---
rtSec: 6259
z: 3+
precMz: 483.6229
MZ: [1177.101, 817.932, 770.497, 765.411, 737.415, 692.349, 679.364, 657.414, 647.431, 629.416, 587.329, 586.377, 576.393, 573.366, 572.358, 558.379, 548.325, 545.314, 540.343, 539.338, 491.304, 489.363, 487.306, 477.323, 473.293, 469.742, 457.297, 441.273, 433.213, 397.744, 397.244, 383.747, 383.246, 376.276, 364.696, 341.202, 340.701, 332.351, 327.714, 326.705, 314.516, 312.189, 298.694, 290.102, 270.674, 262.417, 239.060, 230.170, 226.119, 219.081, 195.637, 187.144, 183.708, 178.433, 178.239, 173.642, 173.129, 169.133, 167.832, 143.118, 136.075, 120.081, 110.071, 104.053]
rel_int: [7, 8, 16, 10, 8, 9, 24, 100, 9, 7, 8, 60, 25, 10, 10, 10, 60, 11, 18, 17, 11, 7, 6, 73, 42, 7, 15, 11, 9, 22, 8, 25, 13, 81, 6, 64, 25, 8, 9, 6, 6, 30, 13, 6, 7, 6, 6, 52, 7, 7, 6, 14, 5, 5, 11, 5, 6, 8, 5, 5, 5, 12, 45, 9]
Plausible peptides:
- [+229.1629]-ATALAIMGDK[+229.1629] | confident, 99%
Modified residues: a TMT 6/10/11-plex tag on the N-terminus and a TMT 6/10/11-plex tag on K10
Formula: C58[13C]8H115N13[15N]2O18S
Precursor error: -0.4 ppm
Backbone bonds with an ion: 7 of 9
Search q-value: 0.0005
Protein's organism: Felis catus
Order not shown by the fragments: A1-A3
Ions assigned: 104.053 -> M immonium, 230.170 -> cleaved tag, 376.276 -> y1, 473.293 -> b3, 491.304 -> y2, 548.325 -> y3, 558.379 -> a4, 586.377 -> b4, 629.416 -> a5, 657.414 -> b5, 679.364 -> y4, 770.497 -> b6

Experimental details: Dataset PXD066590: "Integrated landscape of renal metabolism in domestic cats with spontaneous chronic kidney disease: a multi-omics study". Species: Felis catus. Peptides were produced with trypsin as the protease. Acquisition was done on Orbitrap Fusion Lumos.